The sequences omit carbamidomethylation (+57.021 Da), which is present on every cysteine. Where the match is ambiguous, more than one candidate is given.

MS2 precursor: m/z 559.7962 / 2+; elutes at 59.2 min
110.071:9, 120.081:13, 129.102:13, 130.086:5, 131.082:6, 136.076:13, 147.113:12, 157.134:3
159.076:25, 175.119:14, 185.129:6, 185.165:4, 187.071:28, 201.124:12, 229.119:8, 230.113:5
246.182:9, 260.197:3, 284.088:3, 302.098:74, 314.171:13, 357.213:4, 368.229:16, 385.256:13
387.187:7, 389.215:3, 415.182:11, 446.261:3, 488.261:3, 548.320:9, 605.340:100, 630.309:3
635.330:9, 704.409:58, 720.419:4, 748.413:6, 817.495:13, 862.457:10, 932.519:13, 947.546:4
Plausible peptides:
1. DADLVGYPLR | 99%
Chemical formula: C50H79N13O16
Monoisotopic mass: 1117.5768 Da
Mass error: +1.0 ppm
Matched intensity: 74%
Bond coverage: 7 of 9
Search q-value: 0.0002
Protein: Proline--tRNA ligase (proS, A0A857DHM5)
Residues: 520-529
Species: Dehalobacter restrictus
Assigned peaks:
110.071:9 = ?, 120.081:13 = ?, 129.102:13 = ?, 130.086:5 = ?, 131.082:6 = ?, 136.076:13 = immonium Y, 147.113:12 = ?, 157.134:3 = ?
159.076:25 = a2, 175.119:14 = y1, 185.129:6 = ?, 185.165:4 = ?, 187.071:28 = b2, 201.124:12 = DL-CO internal, 229.119:8 = DL internal, 230.113:5 = ?
246.182:9 = ?, 260.197:3 = ?, 284.088:3 = b3-H2O, 302.098:74 = b3, 314.171:13 = ?, 357.213:4 = ?, 368.229:16 = y3-NH3, 385.256:13 = y3
387.187:7 = a4, 389.215:3 = ?, 415.182:11 = b4, 446.261:3 = ?, 488.261:3 = ?, 548.320:9 = y4, 605.340:100 = y5, 630.309:3 = ?
635.330:9 = ?, 704.409:58 = y6, 720.419:4 = ?, 748.413:6 = ?, 817.495:13 = y7, 862.457:10 = ?, 932.519:13 = y8, 947.546:4 = ?

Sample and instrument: The sample was taken from Dehalobacter restrictus. Cleaved with trypsin. The instrument was Orbitrap Exploris 480, and the fragmentation method was HCD.